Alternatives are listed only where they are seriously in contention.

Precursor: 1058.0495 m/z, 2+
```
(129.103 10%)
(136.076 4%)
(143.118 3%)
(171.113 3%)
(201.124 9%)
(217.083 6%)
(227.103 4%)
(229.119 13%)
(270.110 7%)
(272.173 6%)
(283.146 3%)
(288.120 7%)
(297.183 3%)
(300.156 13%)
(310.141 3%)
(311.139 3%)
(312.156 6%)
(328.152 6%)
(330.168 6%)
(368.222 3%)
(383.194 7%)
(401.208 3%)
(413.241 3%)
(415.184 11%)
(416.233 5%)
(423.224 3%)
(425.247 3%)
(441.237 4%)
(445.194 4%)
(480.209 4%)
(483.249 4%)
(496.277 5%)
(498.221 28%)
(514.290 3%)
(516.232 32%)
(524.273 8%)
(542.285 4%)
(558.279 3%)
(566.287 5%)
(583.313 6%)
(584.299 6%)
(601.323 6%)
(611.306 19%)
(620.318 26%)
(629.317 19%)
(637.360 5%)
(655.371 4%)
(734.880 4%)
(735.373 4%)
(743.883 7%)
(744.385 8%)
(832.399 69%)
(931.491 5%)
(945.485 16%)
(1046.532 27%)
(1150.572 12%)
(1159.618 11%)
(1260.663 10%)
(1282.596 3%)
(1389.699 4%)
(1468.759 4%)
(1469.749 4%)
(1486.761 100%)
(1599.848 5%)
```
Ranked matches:
#1 DLADTLPETLTLPDGFGSPR	fairly high
Mods: none
Formula: C93H147N23O33
Matched intensity: 82%
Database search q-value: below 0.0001
Protein: 3-octaprenyl-4-hydroxybenzoate carboxy-lyase family protein (DVU_2320, Q729N0)
Location: 463-482
Organism: Nitratidesulfovibrio vulgaris
Precursor neutral mass: 2114.084 Da
Fragment annotation: 1486.761 [y14] | 832.399 [y8] | 516.232 [b5] | 498.221 [b5-H2O] | 1046.532 [y10] | 620.318 [y6] | 611.306 [b6-H2O] | 629.317 [b6] | 945.485 [y9] | 300.156 [b3] | 229.119 [b2] | 415.184 [b4] | 1159.618 [y11] | 1260.663 [y12] | 201.124 [a2] | 744.385 [y14++ M+1] | 288.120 [internal-ADT] | 743.883 [y14++] | 383.194 [internal-LPDG] | 270.110 [internal-PDG] | 330.168 [internal-DTL] | 312.156 [internal-DTL-H2O] | 328.152 [internal-PET] | 601.323 [a6] | 272.173 [y2] | 217.083 [internal-DT] | 1599.848 [y15] | 227.103 [internal-PE] | 542.285 [internal-PETLT] | 655.371 [internal-PETLTL] | 1469.749 [y14-H2O M+1] | 735.373 [y14-NH3++] | 1389.699 [y13] | 1468.759 [y14-H2O] | 441.237 [internal-TLPE] | 734.880 [y14-H2O++] | 401.208 [internal-LADT] | 310.141 [internal-PET-H2O]

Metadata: Species listed for the study: Nitratidesulfovibrio vulgaris str. Hildenborough and Methanococcus maripaludis S2. Sample details: material: whole cells; medium: CCMA medium, anaerobic, 37 °C; time: stationary phase. Cleavage enzyme: trypsin. The measurements used Orbitrap Exploris 480 as the mass spectrometer and HCD for fragmentation.